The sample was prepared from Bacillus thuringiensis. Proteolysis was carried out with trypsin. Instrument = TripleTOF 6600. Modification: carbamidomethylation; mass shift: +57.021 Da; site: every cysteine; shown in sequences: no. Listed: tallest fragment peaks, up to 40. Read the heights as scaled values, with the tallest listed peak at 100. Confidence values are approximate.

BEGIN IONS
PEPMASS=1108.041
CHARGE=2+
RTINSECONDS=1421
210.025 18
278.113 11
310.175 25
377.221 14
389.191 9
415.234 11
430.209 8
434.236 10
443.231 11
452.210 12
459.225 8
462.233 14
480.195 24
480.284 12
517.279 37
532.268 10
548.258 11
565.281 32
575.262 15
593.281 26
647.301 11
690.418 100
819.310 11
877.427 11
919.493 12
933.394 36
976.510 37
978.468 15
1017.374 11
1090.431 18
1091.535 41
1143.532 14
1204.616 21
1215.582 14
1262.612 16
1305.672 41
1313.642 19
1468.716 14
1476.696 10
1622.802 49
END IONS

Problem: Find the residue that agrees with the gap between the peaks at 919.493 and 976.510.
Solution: A difference of 57.017 is observed; it matches glycine (G), residue mass 57.021.

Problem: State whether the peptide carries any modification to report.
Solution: No, there is none to report.

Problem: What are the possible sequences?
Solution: AIGYGMPGYTIDGNDPLAVYK
Assignment confidence: secure, 99%
Next best: none

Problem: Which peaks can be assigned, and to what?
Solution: int GYG at 278.113, y2 at 310.175, b5 at 462.233, y4 at 480.284, a6 at 565.281, b6-H2O at 575.262, b6 at 593.281, int PGYTID at 647.301, y6 at 690.418, y16²⁺ at 877.427, y8 at 919.493, y9 at 976.510, y18-H2O²⁺ at 978.468, y10 at 1091.535, y11 at 1204.616, y12 at 1305.672, y13 at 1468.716, y15 at 1622.802

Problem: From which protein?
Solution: 2-oxoisovalerate dehydrogenase subunit alpha (BTT61001_04814, A0A0M0MMX0), residues 207 to 227 (shared; other genes: 2).